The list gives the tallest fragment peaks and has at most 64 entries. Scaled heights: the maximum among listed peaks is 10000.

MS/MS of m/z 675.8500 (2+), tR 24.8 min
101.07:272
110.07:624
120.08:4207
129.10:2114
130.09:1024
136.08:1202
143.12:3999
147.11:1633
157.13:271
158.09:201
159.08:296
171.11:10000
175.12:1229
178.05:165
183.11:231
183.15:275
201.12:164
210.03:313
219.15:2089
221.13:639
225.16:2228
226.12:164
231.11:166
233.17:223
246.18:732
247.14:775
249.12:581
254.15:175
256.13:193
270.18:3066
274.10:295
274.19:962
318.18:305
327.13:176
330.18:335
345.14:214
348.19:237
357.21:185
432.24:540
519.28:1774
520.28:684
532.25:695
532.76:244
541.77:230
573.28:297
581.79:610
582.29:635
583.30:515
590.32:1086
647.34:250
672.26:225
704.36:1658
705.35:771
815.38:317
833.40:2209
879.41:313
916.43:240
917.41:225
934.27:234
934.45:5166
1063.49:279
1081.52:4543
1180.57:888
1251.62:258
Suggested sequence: VAVFTENASE[Carbamidomethyl]VK (0.90)
Chemical formula: C59H95N15O21 | Calculated monoisotopic mass: 1349.6827 Da | Source protein: Large ribosomal subunit protein uL1m (MRPL1, Q9BYD6) | Protein positions: 157-168 | Organism: Homo sapiens | Neutral mass: 1349.685 Da
Peak assignments:
ion	m/z
b2	171.11
y8	934.45
y9	1081.52
F immonium	120.08
a2	143.12
b3	270.18
y7	833.40
y1-H2O	129.10
internal-VF-CO	219.15
y4	519.28
y6	704.36
y1	147.11
y1-NH3	130.09
y10	1180.57
internal-VF	247.14
y2	246.18
y9-H2O++	532.25
internal-FT-CO	221.13
y10-H2O++ iso1	582.29
y10-H2O++	581.79
internal-FT	249.12
y3	432.24
internal-VFT-H2O	330.18
internal-AVF	318.18
internal-AS	159.08
internal-SE[Carbamidomethyl]	274.10
y11	1251.62
b6	647.34
internal-VFT	348.19
y8-NH3	917.41
internal-TEN	345.14
internal-TEN-H2O	327.13
internal-FT-H2O	231.11

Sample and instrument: Organism of origin: Homo sapiens. Conditions of this sample: strain: HEK293T; material: cells; treatment: paclitaxel (mitotic arrest); time: mitosis; medium: DMEM with 10% fetal bovine serum; extract: anti-FLAG immunoprecipitation, in-gel digest. Protease used: trypsin. Instrument: Q Exactive HF; fragmentation: HCD.